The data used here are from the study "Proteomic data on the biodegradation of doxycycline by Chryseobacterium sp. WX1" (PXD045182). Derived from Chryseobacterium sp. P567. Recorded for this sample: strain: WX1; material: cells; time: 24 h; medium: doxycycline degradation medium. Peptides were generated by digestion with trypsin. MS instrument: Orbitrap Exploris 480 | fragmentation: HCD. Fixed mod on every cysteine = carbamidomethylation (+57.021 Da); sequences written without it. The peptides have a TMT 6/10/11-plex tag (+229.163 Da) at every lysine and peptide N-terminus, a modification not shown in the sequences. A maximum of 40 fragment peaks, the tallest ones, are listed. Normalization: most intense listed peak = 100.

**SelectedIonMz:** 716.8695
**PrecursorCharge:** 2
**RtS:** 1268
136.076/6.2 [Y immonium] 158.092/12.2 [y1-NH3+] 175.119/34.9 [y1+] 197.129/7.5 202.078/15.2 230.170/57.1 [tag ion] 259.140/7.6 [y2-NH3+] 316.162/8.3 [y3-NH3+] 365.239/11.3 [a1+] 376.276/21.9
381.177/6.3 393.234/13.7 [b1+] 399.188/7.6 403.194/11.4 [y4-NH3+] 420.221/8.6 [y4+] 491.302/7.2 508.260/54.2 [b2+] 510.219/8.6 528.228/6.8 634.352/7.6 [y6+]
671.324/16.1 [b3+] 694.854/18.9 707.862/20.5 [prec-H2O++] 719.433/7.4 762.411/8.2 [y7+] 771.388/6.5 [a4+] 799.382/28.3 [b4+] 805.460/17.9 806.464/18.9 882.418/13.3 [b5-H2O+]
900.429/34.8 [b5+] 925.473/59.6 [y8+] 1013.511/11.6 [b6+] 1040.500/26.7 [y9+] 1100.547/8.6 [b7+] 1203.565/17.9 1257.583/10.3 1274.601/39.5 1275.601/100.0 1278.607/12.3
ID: YDYQTISGTR
Probability correct: 99%
Mods: only the fixed ones
Chemical formula: C60[13C]4H98N15[15N]O21
Bonds covered: 8 of 9
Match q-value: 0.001
Precursor neutral mass: 1431.724 Da